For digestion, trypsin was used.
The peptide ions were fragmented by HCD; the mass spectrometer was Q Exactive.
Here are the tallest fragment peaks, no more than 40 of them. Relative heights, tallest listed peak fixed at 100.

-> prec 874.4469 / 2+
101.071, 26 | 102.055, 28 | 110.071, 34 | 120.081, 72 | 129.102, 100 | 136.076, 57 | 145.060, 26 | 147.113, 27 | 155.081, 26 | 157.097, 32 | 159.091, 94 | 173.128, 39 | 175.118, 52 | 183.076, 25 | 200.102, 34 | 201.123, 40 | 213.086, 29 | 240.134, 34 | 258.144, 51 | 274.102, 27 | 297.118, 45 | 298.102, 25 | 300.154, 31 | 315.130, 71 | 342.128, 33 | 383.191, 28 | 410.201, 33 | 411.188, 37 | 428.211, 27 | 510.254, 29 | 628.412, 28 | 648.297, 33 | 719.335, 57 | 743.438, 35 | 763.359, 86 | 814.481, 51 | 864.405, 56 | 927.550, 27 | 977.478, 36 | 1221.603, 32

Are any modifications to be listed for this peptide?
Nope.

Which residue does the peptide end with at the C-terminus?
Lysine (K).

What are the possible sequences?
QADLVMILTPDEFQK, 99%

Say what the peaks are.
ion	m/z
y1-H2O	129.102
y6	763.359
imm. F	120.081
b3	315.130
y7	864.405
y2-NH3	258.144
b3-H2O	297.118
b4-NH3	411.188
y8	977.478
b2	200.102
b4-H2O	410.201
y5-H2O	648.297
int PDE	342.128
y10	1221.603
int ADL	300.154
b5-NH3	510.254
int PD	213.086
imm. E	102.055
y1	147.113
b4	428.211
a1	101.071
b2-NH3	183.076
b3-NH3	298.102

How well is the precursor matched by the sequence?
We calculate m/z 874.4504, so the error is -4.0 ppm.

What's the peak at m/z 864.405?
Peak at m/z 864.405, assigned y7: the last 7 residues (TPDEFQK), charge 1+.

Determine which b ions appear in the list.
b2, b3 and b4.